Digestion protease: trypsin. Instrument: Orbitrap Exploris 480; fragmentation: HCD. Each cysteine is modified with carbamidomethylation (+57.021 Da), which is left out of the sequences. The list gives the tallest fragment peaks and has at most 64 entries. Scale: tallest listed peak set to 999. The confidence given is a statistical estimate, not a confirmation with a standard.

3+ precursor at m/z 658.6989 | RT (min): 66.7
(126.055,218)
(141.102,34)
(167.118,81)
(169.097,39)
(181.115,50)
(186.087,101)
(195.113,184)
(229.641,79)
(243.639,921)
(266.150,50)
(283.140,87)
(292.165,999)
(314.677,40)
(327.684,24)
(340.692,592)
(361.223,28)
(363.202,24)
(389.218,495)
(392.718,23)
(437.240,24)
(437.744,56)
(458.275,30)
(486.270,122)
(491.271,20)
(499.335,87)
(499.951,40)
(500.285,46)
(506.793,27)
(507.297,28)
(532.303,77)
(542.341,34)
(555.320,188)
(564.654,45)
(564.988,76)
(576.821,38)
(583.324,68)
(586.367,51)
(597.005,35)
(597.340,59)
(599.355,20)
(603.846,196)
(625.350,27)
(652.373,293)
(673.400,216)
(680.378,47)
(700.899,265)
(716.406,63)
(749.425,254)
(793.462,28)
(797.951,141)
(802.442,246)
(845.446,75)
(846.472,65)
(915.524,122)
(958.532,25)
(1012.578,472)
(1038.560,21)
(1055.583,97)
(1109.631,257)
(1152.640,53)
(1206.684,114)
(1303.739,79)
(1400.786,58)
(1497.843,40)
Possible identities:
  (carb)-AAPPPPPPPPPLESSPRVK [85%]
  other [15%]
PTMs: carbamylation on the N-terminus
Precursor error: +0.7 ppm
Intensity explained: 68%
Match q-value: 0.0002
Measured neutral mass: 1973.075 Da
Residues whose order the peaks leave open: A1-A2, P16-K19
Matched peaks: 141.102 internal-AP-CO, 167.118 internal-PP-CO, 169.097 internal-AP, 186.087 b2, 195.113 internal-PP, 266.150 internal-APP, 283.140 b3, 292.165 internal-PPP, 363.202 internal-APPP, 389.218 internal-PPPP, 392.718 y7-H2O^2+, 437.240 internal-PPLE, 486.270 internal-PPPPP, 499.335 y4, 506.793 y9^2+, 507.297 y9^2+ M+1, 555.320 y10^2+, 564.654 y16^3+, 564.988 y16^3+ M+1, 583.324 internal-PPPPPP, 586.367 y5, 597.005 y17^3+, 597.340 y17^3+ M+1, 599.355 internal-PPPPPL, 603.846 y11^2+, 652.373 y12^2+, 673.400 y6, 700.899 y13^2+, 749.425 y14^2+, 797.951 y15^2+, 802.442 y7, 846.472 y16^2+, 915.524 y8, 1012.578 y9, 1109.631 y10, 1206.684 y11, 1303.739 y12, 1400.786 y13, 1497.843 y14